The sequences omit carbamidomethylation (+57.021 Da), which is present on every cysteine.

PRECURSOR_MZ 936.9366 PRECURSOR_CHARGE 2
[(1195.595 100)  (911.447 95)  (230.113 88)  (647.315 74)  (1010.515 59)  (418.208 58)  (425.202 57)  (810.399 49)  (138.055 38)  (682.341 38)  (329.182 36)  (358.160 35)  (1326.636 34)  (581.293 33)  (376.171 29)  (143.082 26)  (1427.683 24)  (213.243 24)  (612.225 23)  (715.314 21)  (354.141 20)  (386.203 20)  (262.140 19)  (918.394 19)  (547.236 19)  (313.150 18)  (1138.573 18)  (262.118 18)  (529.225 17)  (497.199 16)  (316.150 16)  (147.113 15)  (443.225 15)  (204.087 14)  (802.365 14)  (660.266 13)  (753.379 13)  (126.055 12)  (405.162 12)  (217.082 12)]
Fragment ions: 147.113 [y1], 262.140 [y2], 425.202 [y3], 581.293 [y5], 682.341 [y6], 753.379 [y7], 810.399 [y8], 911.447 [y9], 1010.515 [y10], 1138.573 [y11], 1195.595 [y12], 1326.636 [y13], 1427.683 [y14], 143.082 [b2], 230.113 [b3], 547.236 [b6], 313.150 [b4-H2O], 529.225 [b6-H2O], 660.266 [b7-H2O], 217.082 [internal TD], 329.182 [internal QVT], 386.203 [internal GQVT], 405.162 [internal STDT]
Suggested sequence: AASTDTMGQVTGATGVYDK
Match probability: 0.99
Alternative assignments: n/a
Chemical formula: C77H125N21O31S
Theoretical neutral mass: 1871.8571 Da
Mass error: +0.8 ppm
Bond coverage: 15 of 18
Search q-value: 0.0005
Protein's organism: Legionella pneumophila

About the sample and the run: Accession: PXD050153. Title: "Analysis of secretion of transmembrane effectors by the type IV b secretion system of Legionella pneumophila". The sample analysed here came from Legionella pneumophila. The peptides result from digestion with trypsin. Measured on Q Exactive (HCD).